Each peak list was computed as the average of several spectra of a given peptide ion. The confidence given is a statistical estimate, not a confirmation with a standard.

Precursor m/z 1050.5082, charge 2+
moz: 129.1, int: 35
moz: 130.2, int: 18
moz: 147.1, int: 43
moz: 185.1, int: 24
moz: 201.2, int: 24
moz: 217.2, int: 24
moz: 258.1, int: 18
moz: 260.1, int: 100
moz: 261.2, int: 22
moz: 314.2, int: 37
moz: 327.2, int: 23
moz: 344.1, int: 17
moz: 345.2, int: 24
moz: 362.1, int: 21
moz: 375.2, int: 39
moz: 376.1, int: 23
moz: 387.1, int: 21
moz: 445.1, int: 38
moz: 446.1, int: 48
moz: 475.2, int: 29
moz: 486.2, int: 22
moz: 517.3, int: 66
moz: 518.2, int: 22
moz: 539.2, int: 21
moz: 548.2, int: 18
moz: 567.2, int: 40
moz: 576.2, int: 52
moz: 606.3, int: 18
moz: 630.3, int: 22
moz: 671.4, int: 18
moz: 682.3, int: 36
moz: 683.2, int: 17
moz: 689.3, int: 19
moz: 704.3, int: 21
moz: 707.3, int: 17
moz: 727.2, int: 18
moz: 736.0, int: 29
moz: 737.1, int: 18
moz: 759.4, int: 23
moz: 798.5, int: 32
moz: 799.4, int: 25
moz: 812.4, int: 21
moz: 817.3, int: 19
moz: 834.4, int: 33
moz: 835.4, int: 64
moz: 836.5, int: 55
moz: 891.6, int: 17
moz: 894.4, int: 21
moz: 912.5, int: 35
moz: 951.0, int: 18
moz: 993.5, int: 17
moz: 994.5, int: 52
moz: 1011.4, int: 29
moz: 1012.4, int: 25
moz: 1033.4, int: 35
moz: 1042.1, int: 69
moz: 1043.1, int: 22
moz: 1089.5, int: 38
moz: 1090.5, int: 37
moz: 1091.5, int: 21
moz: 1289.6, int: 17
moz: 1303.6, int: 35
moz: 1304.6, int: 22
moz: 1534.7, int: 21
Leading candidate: ISTQHDETVTNDEIAADLK
ID confidence: near certain
PTMs: none
Residues the ladder does not order: I1-S2, T3-H5, T10-D12
Peak labels:
moz: 129.1, int: 35, label: y_1-H2O
moz: 130.2, int: 18, label: none
moz: 147.1, int: 43, label: y_1
moz: 185.1, int: 24, label: none
moz: 201.2, int: 24, label: b_2
moz: 217.2, int: 24, label: none
moz: 258.1, int: 18, label: none
moz: 260.1, int: 100, label: y_2
moz: 261.2, int: 22, label: none
moz: 314.2, int: 37, label: none
moz: 327.2, int: 23, label: none
moz: 344.1, int: 17, label: none
moz: 345.2, int: 24, label: none
moz: 362.1, int: 21, label: none
moz: 375.2, int: 39, label: y_3
moz: 376.1, int: 23, label: none
moz: 387.1, int: 21, label: none
moz: 445.1, int: 38, label: none
moz: 446.1, int: 48, label: y_4
moz: 475.2, int: 29, label: none
moz: 486.2, int: 22, label: none
moz: 517.3, int: 66, label: y_5
moz: 518.2, int: 22, label: y_5 isotope
moz: 539.2, int: 21, label: a_5
moz: 548.2, int: 18, label: none
moz: 567.2, int: 40, label: b_5
moz: 576.2, int: 52, label: none
moz: 606.3, int: 18, label: none
moz: 630.3, int: 22, label: y_6
moz: 671.4, int: 18, label: b_12²⁺
moz: 682.3, int: 36, label: b_6
moz: 683.2, int: 17, label: b_6 isotope
moz: 689.3, int: 19, label: none
moz: 704.3, int: 21, label: none
moz: 707.3, int: 17, label: none
moz: 727.2, int: 18, label: none
moz: 736.0, int: 29, label: b_13²⁺
moz: 737.1, int: 18, label: none
moz: 759.4, int: 23, label: y_7
moz: 798.5, int: 32, label: none
moz: 799.4, int: 25, label: none
moz: 812.4, int: 21, label: none
moz: 817.3, int: 19, label: none
moz: 834.4, int: 33, label: none
moz: 835.4, int: 64, label: none
moz: 836.5, int: 55, label: none
moz: 891.6, int: 17, label: none
moz: 894.4, int: 21, label: b_8-H2O
moz: 912.5, int: 35, label: b_8
moz: 951.0, int: 18, label: none
moz: 993.5, int: 17, label: b_9-H2O
moz: 994.5, int: 52, label: none
moz: 1011.4, int: 29, label: b_9
moz: 1012.4, int: 25, label: none
moz: 1033.4, int: 35, label: none
moz: 1042.1, int: 69, label: none
moz: 1043.1, int: 22, label: none
moz: 1089.5, int: 38, label: y_10
moz: 1090.5, int: 37, label: none
moz: 1091.5, int: 21, label: none
moz: 1289.6, int: 17, label: y_12
moz: 1303.6, int: 35, label: none
moz: 1304.6, int: 22, label: none
moz: 1534.7, int: 21, label: none

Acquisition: Taxon: Zea mays. The method of fragmentation was HCD. Fragment masses are of low resolution, good to about 0.5 m/z.